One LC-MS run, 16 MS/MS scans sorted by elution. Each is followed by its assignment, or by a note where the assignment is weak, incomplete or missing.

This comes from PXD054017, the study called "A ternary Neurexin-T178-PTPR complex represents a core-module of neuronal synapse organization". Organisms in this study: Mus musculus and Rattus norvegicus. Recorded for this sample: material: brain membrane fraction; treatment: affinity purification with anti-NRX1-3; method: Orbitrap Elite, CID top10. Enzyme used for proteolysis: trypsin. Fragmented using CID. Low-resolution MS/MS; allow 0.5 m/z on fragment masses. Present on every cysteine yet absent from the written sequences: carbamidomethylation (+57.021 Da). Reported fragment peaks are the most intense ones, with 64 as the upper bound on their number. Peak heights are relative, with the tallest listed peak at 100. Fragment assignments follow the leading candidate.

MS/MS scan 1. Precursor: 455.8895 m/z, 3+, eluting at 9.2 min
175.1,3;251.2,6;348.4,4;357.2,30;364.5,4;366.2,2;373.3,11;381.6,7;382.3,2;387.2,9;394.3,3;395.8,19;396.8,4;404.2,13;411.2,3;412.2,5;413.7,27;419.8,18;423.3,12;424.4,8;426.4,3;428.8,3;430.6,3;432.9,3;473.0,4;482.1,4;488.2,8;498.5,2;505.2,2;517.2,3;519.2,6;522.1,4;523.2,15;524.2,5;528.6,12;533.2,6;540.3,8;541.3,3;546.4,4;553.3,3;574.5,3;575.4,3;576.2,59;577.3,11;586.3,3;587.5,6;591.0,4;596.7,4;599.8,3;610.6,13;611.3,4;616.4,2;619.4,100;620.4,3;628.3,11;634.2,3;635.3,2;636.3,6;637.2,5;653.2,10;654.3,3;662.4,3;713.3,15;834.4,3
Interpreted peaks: no ion series assigned
Rank 1: unidentified

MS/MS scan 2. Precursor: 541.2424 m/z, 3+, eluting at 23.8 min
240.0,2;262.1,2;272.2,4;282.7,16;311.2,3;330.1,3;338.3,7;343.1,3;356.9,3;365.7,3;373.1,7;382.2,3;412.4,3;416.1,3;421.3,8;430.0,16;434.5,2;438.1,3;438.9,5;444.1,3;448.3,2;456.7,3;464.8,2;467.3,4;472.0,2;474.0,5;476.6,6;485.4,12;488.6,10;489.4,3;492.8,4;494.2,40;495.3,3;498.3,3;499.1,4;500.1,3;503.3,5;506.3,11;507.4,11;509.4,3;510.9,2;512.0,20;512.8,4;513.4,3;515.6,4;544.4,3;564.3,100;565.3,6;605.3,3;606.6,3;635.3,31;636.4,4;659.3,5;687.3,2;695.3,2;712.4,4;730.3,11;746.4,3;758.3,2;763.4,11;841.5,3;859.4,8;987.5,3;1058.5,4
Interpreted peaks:
mz,ion
338.3,y2 +YR
467.3,y3 +E
564.3,y4 +P
282.7,y4++
635.3,y5 +A
763.4,y6 +Q
416.1,b4
544.4,b5 +Q
659.3,b6 +D
730.3,b7 +A
365.7,b7++
859.4,b8 +E
430.0,b8++
987.5,b9 +Q
494.2,b9++
1058.5,b10 +A
746.4,y6-NH3
485.4,b9-H2O++
565.3,y4 isotope
636.4,y5 isotope
Rank 1: N[Deamidated]GKDQDAEQAPEYR (prob. 98%)

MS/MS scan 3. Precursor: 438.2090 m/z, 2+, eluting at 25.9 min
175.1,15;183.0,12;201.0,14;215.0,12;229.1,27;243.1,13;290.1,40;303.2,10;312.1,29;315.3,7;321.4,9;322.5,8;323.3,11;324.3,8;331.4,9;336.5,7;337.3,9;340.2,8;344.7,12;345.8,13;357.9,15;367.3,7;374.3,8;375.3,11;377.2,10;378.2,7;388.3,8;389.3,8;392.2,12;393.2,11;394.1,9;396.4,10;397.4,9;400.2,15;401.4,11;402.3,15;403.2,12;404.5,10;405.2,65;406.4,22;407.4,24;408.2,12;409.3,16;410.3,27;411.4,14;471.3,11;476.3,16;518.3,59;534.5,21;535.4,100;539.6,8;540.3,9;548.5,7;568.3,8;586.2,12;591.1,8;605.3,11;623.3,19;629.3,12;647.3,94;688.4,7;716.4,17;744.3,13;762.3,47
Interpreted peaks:
mz,ion
175.1,y1 +R
290.1,y2 +D
405.2,y3 +D
518.3,y4 +L
647.3,y5 +E
762.3,y6 +S[Formyl]
229.1,b2 +LS[Formyl]
471.3,b4 +EL
586.2,b5 +D
629.3,y5-H2O
315.3,y5-H2O++
744.3,y6-H2O
340.2,b3-H2O
568.3,b5-H2O
201.0,a2
406.4,y3 isotope
Rank 1: LS[Formyl]ELDDR (prob. 85%)

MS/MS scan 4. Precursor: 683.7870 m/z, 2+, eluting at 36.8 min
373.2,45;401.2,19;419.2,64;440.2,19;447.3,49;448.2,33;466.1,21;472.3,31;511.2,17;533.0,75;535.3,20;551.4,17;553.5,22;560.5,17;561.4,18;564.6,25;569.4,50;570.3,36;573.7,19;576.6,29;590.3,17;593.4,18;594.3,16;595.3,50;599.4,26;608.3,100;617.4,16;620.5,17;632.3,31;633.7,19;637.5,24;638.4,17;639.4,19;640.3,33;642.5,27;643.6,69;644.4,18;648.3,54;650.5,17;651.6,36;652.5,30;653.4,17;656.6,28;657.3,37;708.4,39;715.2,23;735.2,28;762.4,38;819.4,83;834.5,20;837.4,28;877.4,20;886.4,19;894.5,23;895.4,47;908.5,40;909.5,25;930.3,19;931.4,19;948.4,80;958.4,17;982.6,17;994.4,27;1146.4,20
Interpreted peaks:
mz,ion
419.2,y4
735.2,y7 +DSN
895.4,y8 +C
994.4,y9 +V
373.2,b3 +CLV
472.3,b4 +V
632.3,b5 +C
834.5,b7 +DS
948.4,b8 +N
1146.4,b10 +PT
401.2,y4-H2O
930.3,b8-H2O
Rank 1: CLVVCDSNPTSD (prob. 99%)

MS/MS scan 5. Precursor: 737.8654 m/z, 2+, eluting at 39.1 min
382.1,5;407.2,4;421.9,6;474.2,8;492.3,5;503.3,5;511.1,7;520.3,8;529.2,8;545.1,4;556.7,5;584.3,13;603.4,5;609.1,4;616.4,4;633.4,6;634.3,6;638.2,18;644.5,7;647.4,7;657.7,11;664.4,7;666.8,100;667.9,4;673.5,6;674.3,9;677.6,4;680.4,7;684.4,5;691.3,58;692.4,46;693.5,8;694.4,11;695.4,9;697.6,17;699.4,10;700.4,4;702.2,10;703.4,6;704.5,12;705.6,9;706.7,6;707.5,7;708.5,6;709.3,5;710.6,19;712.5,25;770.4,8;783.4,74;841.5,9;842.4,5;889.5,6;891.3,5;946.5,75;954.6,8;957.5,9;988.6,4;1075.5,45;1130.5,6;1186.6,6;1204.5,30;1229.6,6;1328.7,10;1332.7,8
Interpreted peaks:
mz,ion
584.3,y5
712.5,y6 +Q
783.4,y7 +A
946.5,y8 +Y
474.2,y8++
1075.5,y9 +E
1204.5,y10 +E
638.2,y11++ +A
1332.7,y12 +G
666.8,y12++
702.2,y13++ +A
529.2,b6
891.3,b9 +YAQ
1130.5,b11 +QE[Dehydrated]
1229.6,b12 +V
1328.7,b13 +V
694.4,y6-H2O
1186.6,y10-H2O
382.1,b5-H2O
674.3,b7-H2O
664.4,a7
Rank 1: AAGAEEYAQQE[Dehydrated]VVK (prob. 80%)

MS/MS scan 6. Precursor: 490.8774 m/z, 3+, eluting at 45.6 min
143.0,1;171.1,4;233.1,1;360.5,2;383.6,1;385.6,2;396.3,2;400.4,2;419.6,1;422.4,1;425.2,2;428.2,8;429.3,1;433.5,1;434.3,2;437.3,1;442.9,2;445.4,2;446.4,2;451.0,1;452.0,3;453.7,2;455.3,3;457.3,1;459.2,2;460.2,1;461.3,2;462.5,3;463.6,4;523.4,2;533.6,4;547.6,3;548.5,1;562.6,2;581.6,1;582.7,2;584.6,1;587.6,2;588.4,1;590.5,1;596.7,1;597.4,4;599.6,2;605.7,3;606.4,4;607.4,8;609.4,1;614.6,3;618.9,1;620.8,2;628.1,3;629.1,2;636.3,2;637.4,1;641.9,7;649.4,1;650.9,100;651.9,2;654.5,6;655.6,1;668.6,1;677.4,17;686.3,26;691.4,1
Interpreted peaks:
mz,ion
523.4,y4
607.4,y9++
650.9,y10++ +S
686.3,y11++ +A
171.1,b2 +VA
677.4,y11-H2O++
Rank 1: VASFCDHMFNS[Formyl]K (prob. 85%)

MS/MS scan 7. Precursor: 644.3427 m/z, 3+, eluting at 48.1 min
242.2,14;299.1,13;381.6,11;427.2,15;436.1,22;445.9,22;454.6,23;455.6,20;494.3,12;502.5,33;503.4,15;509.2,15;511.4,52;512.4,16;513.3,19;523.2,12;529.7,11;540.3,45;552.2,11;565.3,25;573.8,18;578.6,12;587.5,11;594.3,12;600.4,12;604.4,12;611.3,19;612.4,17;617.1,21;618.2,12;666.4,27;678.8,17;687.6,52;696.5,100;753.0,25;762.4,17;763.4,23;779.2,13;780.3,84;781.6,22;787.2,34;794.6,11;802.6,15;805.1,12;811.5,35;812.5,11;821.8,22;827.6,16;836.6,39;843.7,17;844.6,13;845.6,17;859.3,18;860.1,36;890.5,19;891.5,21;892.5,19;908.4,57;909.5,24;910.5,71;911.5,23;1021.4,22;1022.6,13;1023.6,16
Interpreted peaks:
mz,ion
436.1,y4
565.3,y5 +E
666.4,y6 +T
780.3,y7 +N
908.4,y8 +Q
1021.4,y9 +L
511.4,y9++
696.5,y13++
753.0,y14++ +I
845.6,y16++ +NA
242.2,b2 +LQ
427.2,b4 +NA
540.3,b5 +I
811.5,b8 +VN[Deamidated]G
910.5,b9 +V
1023.6,b10 +L
762.4,y7-H2O
523.2,b5-NH3
812.5,b8 isotope
911.5,b9 isotope
Rank 1: LQNAIVN[Deamidated]GVLQNTETTSK (prob. 95%)

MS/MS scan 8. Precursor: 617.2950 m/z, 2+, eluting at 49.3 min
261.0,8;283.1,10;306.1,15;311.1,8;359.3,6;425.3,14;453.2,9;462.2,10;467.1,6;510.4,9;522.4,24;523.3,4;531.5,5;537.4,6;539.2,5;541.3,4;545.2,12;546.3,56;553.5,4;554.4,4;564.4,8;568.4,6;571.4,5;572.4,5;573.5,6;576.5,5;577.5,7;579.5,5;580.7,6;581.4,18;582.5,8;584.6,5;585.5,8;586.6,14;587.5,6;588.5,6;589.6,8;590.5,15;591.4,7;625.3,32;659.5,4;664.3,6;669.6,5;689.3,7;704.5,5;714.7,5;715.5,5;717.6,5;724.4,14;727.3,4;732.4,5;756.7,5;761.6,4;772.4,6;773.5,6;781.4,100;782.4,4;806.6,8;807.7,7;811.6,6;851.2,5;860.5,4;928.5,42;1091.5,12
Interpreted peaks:
mz,ion
462.2,y4
625.3,y5 +Y
724.4,y6 +V
781.4,y7 +G
928.5,y8 +F
1091.5,y9 +Y
546.3,y9++
306.1,b3 +AAY
453.2,b4 +F
510.4,b5 +G
772.4,b7 +VY
425.3,a4
782.4,y7 isotope
Rank 1: AAYFGVYDT[Formyl]AK (prob. 85%)

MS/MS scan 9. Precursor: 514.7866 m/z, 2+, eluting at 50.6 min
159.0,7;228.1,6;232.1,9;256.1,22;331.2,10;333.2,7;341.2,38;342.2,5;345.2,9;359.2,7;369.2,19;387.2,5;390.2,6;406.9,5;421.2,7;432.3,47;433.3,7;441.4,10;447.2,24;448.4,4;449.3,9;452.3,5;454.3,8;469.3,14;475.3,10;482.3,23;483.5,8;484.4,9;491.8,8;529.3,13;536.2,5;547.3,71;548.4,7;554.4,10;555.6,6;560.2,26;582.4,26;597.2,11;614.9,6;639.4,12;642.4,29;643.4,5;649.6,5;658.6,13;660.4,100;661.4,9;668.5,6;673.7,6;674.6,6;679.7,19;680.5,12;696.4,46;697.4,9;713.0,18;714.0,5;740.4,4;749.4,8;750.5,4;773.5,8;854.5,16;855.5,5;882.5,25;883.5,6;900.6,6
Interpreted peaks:
mz,ion
333.2,y2 +WK
390.2,y3 +G
447.2,y4 +G
560.2,y5 +L
469.3,b4
582.4,b5 +L
639.4,b6 +G
696.4,b7 +G
882.5,b8 +W
452.3,b4-NH3
668.5,a7
854.5,a8
159.0,Imm-W
448.4,y4 isotope
697.4,b7 isotope
883.5,b8 isotope
Rank 1: [Formyl]-RGNLLGGWK (prob. 35%)

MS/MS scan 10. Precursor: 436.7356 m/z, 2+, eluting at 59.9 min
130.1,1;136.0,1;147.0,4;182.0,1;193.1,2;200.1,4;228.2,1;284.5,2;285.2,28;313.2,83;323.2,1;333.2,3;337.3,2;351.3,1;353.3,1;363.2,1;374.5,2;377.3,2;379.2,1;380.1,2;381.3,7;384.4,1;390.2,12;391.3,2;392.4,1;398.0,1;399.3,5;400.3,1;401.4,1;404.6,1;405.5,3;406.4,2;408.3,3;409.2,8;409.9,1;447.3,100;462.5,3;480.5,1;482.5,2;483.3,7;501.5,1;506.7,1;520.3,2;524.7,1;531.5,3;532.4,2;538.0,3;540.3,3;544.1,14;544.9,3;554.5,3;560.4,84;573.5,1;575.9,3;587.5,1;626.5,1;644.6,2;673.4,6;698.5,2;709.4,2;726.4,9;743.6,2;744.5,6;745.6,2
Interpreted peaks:
mz,ion
147.0,y1 +K
333.2,y2 +W
390.2,y3 +G
447.3,y4 +G
560.4,y5 +L
673.4,y6 +L
337.3,y6++
200.1,b2 +[Formyl]-GN
313.2,b3 +L
483.3,b5 +LG
540.3,b6 +G
726.4,b7 +W
408.3,b4-H2O
409.2,b4-NH3
709.4,b7-NH3
285.2,a3
391.3,y3 isotope
Rank 1: [Formyl]-GNLLGGWK (prob. 85%)

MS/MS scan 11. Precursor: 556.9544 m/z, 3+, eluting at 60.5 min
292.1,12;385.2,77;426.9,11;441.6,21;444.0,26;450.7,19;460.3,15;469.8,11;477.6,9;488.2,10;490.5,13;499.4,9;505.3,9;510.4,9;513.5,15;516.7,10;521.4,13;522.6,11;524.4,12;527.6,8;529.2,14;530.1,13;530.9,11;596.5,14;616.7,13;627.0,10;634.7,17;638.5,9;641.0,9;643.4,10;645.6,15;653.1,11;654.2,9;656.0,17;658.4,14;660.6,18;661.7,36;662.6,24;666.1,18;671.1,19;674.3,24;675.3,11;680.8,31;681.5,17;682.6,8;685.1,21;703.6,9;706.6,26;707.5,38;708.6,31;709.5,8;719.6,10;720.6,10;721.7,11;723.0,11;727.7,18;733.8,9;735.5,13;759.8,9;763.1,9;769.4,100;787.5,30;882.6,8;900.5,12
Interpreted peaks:
mz,ion
769.4,y7
882.6,y8 +L
488.2,b5
674.3,b7 +SV
787.5,b8 +L
900.5,b9 +L
499.4,b10++ +P
661.7,b13++ +LDP
385.2,b8-H2O++ or y7++
675.3,b7 isotope
Rank 1: [Formyl]-EAATSSVLLPLDPGDR (prob. 65%); or EAAT[Formyl]SSVLLPLDPGDR (prob. 10%); or EAATS[Formyl]SVLLPLDPGDR (prob. 5%)
The peaks do not settle the modification site.

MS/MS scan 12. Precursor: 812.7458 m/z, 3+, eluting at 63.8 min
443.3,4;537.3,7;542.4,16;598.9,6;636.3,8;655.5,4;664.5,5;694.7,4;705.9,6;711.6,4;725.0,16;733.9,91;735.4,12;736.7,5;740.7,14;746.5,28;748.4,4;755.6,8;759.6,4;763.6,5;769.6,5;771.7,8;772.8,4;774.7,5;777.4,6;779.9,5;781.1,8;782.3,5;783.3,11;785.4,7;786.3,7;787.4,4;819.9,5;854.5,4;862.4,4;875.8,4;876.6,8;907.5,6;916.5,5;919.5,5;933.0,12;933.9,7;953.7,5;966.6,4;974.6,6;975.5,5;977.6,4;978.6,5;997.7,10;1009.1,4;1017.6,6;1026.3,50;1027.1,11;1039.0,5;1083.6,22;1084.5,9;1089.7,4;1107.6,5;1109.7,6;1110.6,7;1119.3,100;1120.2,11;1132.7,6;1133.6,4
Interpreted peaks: no ion series assigned
Rank 1: not identified

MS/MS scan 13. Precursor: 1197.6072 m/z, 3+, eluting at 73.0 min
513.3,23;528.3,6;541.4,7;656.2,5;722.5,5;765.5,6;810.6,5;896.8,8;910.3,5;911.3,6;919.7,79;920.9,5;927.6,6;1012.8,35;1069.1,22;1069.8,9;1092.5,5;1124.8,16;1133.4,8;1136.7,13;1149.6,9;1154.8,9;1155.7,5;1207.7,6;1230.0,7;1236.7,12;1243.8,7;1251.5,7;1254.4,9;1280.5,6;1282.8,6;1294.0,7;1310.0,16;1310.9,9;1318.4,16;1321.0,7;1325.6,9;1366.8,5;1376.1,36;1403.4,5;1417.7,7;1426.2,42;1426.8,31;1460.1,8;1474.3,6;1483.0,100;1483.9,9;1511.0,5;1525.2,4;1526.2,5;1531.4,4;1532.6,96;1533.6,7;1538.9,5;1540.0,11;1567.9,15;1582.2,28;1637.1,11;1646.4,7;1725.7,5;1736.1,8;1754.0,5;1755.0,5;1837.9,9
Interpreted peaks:
mz,ion
513.3,y5
1154.8,y12
1282.8,y13 +K
1837.9,y18
919.7,y18++
1012.8,y19++ +W
1069.1,y20++ +L
1133.4,y21++ +Q
1254.4,y23++ +EL
1318.4,y24++ +Q
1376.1,y25++ +D
1426.2,y26++ +T
1483.0,y27++ +L
1532.6,y28++ +V
1582.2,y29++ +V
528.3,b6
1567.9,b15
1754.0,b16 +W
1540.0,b29++
1136.7,y12-H2O
1366.8,y25-H2O++
722.5,b8-H2O
1736.1,b16-H2O
1637.1,b31++ or y30-H2O++
1155.7,y12 isotope
1755.0,b16 isotope
Rank 1: TAGAQVVLTDQELQLWPS[Formyl]DLDKPSASEGLPPGSR (prob. 15%); or TAGAQVVLTDQELQLWPSDLDKPSAS[Formyl]EGLPPGSR (prob. 15%)
The peaks do not settle the modification site.

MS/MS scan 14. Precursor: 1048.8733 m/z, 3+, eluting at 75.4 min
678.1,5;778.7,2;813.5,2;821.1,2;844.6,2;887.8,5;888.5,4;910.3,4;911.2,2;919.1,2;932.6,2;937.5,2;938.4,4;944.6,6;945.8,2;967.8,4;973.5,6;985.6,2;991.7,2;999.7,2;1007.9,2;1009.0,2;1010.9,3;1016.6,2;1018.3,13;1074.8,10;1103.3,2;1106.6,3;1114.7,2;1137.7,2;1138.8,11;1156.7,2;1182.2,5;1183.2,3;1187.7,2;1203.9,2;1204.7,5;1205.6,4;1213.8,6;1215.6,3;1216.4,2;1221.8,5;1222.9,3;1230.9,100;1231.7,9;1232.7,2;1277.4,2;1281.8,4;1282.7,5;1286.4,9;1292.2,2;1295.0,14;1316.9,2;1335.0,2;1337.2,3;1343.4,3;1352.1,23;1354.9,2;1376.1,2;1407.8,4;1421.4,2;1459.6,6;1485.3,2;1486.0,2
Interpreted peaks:
mz,ion
937.5,y8
1354.9,y11 +NFR
1018.3,y17++
1074.8,y18++ +I
1138.8,y19++ +Q
1182.2,y20++ +S
1230.9,y21++ +P
1295.0,y22++ +Q
1352.1,y23++ +N[Deamidated]
Rank 1: LLSQN[Deamidated]QPSQIFLSMSDNFRPVQPLNNR (prob. 40%); or LLSQNQ[Deamidated]PSQIFLSMSDNFRPVQPLNNR (prob. 25%); or LLSQNQPSQIFLSMSDNFRPVQPLNNR at M+1 (prob. 15%); or LLSQNQPSQ[Deamidated]IFLSMSDNFRPVQPLNNR (prob. 10%)

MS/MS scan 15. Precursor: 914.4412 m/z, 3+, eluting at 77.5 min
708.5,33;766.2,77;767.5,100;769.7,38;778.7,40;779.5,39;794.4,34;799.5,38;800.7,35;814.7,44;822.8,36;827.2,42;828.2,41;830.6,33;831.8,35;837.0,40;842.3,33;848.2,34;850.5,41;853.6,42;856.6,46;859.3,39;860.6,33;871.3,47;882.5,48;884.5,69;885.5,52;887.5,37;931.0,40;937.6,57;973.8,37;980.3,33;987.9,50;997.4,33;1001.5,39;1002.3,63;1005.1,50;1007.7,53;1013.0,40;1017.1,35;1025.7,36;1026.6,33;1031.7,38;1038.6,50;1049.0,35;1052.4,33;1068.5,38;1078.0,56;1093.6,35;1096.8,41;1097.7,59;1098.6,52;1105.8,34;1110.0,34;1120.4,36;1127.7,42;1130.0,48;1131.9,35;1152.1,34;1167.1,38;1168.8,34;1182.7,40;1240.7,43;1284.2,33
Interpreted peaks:
mz,ion
767.5,y7
937.6,y9 +GI
1097.7,y10 +C
1038.6,b18++
1167.1,b21++ +SVA
1240.7,b22++ +F
1284.2,b23++ +S
1098.6,y10 isotope
Rank 1: ADQELLMYSHDN[Deamidated]IICGITSVAFSR (prob. 20%); or ADQ[Deamidated]ELLMYSHDNIICGITSVAFSR (prob. 15%)
The peaks do not settle the modification site.

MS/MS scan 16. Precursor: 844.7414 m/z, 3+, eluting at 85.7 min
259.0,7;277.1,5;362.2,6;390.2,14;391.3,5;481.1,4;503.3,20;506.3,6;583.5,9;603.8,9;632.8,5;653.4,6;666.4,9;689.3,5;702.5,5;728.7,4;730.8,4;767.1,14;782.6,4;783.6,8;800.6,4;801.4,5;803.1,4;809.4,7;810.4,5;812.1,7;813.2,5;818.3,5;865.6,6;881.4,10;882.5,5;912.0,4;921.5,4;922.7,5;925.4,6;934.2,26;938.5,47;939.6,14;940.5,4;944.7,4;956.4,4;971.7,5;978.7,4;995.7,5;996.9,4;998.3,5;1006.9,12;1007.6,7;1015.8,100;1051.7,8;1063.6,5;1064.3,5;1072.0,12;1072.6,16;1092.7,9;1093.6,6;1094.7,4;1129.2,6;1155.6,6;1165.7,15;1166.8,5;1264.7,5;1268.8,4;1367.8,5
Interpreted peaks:
mz,ion
506.3,y4
653.4,y5 +F
881.4,y7 +NN
938.5,y8 +G
1165.7,y10 +NI
583.5,y10++
1264.7,y11 +V
689.3,y12++ +L
803.1,y14++ +QV
934.2,y16++ +FD
1015.8,y17++ +Y
277.1,b2 +[Formyl]-TM[Oxidation]
390.2,b3 +I
503.3,b4 +I
666.4,b5 +Y
1155.6,b9
1268.8,b10 +L
1367.8,b11 +V
921.5,y8-NH3
362.2,a3
1006.9,y17-NH3++ or y17-H2O++
1072.0,y18++ or b18++
882.5,y7 isotope
939.6,y8 isotope
1166.8,y10 isotope
Rank 1: [Formyl]-TM[Oxidation]IIYFDQVLVNIGNNFDSER (prob. 80%); or T[Formyl]M[Oxidation]IIYFDQVLVNIGNNFDSER (prob. 10%)
The peaks do not settle the modification site.